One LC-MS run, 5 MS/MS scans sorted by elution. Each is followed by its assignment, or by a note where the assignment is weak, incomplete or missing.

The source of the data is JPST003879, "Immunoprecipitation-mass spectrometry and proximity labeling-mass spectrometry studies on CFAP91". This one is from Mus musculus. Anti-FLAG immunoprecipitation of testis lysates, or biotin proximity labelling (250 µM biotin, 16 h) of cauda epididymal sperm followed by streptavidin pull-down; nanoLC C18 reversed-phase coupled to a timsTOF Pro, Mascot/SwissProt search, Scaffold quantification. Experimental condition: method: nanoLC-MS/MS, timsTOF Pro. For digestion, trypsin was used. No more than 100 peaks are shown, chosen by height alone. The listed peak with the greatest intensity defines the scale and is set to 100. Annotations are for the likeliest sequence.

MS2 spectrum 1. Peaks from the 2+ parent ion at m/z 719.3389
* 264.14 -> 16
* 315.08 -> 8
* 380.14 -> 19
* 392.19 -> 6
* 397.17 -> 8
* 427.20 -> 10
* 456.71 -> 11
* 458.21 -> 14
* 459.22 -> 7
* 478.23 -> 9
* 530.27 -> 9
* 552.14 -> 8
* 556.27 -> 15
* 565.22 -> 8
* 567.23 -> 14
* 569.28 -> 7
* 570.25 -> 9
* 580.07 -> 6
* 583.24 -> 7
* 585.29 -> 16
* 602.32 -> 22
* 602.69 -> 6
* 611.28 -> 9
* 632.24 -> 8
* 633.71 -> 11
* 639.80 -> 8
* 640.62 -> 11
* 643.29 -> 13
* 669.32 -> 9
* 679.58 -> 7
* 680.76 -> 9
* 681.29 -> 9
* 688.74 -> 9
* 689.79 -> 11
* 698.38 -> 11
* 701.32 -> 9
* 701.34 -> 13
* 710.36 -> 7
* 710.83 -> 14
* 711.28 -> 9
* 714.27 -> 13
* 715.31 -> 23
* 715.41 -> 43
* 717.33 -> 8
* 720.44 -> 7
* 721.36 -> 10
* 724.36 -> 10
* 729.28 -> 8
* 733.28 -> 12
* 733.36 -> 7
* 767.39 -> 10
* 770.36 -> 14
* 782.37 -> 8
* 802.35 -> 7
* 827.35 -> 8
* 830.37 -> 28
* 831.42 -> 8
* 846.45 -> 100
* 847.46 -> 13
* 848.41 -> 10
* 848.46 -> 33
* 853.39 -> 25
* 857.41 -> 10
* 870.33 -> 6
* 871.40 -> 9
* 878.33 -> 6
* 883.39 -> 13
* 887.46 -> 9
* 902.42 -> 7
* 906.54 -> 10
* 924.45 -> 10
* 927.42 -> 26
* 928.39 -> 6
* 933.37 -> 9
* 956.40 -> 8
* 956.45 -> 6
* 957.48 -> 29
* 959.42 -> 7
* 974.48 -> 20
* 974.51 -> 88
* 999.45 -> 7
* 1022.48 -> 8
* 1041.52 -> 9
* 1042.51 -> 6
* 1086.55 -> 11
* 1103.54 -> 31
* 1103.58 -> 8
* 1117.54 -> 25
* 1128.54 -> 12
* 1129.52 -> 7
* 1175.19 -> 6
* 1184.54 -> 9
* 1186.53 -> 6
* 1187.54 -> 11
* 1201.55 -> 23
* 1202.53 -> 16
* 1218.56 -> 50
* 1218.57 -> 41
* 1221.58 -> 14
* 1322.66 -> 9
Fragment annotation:
264.14 a2
380.14 y3-NH3
392.19 a3
397.17 y3
427.20 b8-H2O++
556.27 b11-NH3++
710.83 parent-NH3++
767.39 y7
770.36 b7
853.39 b8-H2O
871.40 b8
1041.52 b10
1042.51 b10 isotope
1128.54 b11
1129.52 y11-NH3
First choice: (+57.02)-AYQHGGVTGLSQY
Estimated probability: 30%
Measured neutral mass: 1436.663 Da

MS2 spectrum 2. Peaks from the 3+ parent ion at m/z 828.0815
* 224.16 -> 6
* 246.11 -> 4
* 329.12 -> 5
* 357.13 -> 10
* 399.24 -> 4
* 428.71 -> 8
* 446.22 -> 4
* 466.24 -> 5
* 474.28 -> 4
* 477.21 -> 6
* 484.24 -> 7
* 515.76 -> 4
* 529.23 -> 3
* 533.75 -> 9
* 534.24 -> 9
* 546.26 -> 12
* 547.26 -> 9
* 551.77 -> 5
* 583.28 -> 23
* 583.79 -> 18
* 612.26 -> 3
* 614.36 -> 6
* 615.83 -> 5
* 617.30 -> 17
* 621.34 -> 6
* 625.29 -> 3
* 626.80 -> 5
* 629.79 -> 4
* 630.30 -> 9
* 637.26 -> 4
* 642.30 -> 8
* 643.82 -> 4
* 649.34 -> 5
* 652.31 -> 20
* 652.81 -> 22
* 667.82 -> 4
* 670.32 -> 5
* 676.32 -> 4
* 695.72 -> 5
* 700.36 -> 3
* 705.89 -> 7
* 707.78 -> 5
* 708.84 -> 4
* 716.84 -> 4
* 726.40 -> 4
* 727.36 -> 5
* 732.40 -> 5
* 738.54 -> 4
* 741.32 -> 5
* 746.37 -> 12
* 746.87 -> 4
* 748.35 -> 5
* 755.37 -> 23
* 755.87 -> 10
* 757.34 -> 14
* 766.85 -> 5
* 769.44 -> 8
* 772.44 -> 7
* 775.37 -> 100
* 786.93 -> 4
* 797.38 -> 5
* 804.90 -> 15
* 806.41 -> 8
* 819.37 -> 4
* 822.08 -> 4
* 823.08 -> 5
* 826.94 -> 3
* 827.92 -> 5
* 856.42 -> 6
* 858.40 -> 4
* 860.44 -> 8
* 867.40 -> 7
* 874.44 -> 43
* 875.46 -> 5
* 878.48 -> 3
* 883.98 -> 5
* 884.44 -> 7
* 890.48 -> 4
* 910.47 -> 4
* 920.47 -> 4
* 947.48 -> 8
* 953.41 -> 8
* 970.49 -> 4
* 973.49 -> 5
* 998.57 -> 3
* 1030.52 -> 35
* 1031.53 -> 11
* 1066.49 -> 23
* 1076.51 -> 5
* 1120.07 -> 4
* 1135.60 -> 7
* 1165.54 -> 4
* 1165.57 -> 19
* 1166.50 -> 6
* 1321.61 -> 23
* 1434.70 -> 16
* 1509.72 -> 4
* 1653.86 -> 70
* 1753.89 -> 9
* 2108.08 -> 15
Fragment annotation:
329.12 internal PC(+57.02)A
357.13 b3-H2O
428.71 y8-H2O++
477.21 b8++
515.76 y10++
529.23 y4-NH3
533.75 b9++
534.24 b9++ isotope
546.26 y4
583.28 b10++
615.83 y12++
617.30 y5
626.80 b11++
670.32 b12++
700.36 y14-NH3++
746.37 b14-H2O++
746.87 b14-H2O++ isotope
755.37 b14++
755.87 b14++ isotope
757.34 y7-H2O
775.37 y7
804.90 b15++
822.08 parent-H2O+++
856.42 y8-H2O
874.44 y8
890.48 y17++
953.41 b8
973.49 y9
1030.52 y10
1031.53 y10 isotope
1066.49 b9
1165.57 b10
1321.61 b12-H2O
1434.70 b13-H2O
1509.72 b14
2108.08 y20
First choice: STE(+57.02)PC(+57.02)AHLLVSSIGVVGTAEQNR
Estimated probability: 40%
Lower-ranked matches: (+57.02)-STEPC(+57.02)AHLLVSSIGVVGTAEQNR (prob. 10%)
The peaks do not settle the modification site.
Measured neutral mass: 2481.223 Da

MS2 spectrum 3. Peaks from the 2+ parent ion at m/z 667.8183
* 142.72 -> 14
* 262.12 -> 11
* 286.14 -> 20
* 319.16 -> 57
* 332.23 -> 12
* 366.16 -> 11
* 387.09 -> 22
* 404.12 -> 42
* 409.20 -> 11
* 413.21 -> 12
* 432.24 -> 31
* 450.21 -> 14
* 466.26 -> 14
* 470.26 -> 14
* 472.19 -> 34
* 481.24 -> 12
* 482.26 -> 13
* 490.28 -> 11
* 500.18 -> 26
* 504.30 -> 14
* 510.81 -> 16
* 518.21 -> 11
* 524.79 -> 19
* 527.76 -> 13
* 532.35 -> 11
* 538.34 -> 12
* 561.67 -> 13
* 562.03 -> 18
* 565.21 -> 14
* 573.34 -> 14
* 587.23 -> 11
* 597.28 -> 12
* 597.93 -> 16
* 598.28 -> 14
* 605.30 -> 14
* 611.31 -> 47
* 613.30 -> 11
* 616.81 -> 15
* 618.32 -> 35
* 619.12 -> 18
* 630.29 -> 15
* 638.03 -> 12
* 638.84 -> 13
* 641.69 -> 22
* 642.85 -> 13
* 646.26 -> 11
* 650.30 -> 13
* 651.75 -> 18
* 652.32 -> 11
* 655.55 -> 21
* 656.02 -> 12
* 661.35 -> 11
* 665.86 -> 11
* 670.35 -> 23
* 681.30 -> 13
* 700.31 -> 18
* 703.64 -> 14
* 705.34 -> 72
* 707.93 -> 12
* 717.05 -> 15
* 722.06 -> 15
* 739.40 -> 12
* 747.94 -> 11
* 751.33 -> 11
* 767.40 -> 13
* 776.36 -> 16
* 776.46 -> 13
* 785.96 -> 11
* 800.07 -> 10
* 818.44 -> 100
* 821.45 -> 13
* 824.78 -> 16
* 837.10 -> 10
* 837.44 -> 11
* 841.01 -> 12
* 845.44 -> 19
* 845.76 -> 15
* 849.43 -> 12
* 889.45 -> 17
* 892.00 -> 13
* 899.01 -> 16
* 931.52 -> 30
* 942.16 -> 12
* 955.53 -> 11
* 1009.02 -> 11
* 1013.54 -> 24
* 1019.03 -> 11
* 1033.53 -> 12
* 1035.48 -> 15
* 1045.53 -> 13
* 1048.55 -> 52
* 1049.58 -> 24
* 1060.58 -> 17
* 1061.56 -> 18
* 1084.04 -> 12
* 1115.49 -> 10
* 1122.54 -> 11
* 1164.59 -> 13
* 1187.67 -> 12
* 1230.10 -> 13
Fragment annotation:
319.16 y2
404.12 b3
432.24 y3
466.26 y7++
470.26 internal NEII
500.18 b4-NH3
618.32 y4
630.29 b5
818.44 y6
931.52 y7
First choice: C(+57.02)NEIISWLD(+57.02)K
Estimated probability: 70%
Measured neutral mass: 1333.622 Da

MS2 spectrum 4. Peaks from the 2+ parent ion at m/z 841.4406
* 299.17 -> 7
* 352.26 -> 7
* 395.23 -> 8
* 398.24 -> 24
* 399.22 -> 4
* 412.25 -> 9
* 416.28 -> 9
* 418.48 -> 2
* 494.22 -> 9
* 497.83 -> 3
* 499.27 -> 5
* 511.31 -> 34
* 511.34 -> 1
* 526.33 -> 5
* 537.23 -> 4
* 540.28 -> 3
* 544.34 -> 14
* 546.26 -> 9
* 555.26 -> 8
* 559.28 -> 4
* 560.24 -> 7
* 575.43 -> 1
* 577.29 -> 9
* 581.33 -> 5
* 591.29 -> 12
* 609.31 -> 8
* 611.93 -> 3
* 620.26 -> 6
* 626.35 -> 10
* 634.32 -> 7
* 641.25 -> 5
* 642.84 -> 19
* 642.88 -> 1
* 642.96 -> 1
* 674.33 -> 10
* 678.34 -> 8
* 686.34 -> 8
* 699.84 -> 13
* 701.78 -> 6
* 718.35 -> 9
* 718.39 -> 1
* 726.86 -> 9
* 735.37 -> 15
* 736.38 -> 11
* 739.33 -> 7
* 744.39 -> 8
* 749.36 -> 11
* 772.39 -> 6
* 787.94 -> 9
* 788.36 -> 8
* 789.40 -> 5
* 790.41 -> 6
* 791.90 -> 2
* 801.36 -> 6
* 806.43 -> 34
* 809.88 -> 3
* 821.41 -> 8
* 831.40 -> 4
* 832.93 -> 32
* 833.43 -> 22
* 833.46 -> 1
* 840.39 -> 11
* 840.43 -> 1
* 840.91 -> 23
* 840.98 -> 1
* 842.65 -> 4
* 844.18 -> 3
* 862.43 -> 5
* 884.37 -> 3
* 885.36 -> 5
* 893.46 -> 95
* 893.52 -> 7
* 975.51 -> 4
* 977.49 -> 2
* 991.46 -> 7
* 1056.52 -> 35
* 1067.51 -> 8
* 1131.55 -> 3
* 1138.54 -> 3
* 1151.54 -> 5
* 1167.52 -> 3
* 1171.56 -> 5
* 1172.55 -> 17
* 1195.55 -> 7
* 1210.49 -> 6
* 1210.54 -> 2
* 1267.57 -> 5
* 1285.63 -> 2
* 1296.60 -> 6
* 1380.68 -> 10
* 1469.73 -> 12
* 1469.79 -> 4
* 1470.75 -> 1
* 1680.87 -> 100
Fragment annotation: -
First choice: unidentified
Measured neutral mass: 1680.867 Da

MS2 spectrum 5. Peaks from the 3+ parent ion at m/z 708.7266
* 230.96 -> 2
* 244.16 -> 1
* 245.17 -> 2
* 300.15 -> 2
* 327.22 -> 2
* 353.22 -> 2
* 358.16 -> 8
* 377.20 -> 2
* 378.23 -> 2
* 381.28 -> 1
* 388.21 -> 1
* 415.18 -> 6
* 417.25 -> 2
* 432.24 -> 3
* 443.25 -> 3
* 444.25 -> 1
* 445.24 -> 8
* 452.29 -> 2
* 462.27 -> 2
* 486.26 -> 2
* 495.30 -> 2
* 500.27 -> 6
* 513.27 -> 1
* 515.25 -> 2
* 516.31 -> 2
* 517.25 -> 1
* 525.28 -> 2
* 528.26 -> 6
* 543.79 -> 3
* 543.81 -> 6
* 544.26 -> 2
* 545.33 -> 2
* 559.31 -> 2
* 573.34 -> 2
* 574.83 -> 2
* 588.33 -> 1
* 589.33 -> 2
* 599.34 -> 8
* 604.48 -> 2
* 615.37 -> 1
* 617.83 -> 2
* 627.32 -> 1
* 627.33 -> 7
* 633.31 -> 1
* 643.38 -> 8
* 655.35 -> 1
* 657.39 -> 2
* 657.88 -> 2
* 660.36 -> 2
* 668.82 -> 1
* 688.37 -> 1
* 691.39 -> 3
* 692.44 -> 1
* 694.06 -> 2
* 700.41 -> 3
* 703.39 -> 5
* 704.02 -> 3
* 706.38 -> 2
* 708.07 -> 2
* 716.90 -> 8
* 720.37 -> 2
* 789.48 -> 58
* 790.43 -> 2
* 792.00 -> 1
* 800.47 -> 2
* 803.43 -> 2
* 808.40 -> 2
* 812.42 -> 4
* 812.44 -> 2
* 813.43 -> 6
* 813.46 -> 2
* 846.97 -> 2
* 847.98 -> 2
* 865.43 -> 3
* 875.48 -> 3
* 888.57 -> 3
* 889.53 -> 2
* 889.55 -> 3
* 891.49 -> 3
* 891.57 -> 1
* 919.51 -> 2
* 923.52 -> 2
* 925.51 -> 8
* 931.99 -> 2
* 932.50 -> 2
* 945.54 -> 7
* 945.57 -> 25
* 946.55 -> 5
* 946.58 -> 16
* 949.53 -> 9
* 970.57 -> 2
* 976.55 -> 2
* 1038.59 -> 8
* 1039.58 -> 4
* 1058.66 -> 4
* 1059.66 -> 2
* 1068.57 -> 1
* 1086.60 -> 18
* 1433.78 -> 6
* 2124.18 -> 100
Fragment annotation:
244.16 y2
327.22 b2
432.24 y4
513.27 b4
543.81 y10++
545.33 y5
588.33 b10++
660.36 b12++
716.90 b13++
790.43 b14++
812.42 b7
846.97 b15++
875.48 y8-NH3
925.51 b8
931.99 b17-H2O++
949.53 y9
1038.59 b9
1068.57 y10-H2O
1086.60 y10
2124.18 parent
First choice: (+57.02)-LRGEALDLLHGSLFLSTPK
Estimated probability: 50%
Lower-ranked matches: LRGE(+57.02)ALDLLHGSLFLSTPK (prob. 10%)
The peaks do not settle the modification site.
Measured neutral mass: 2123.158 Da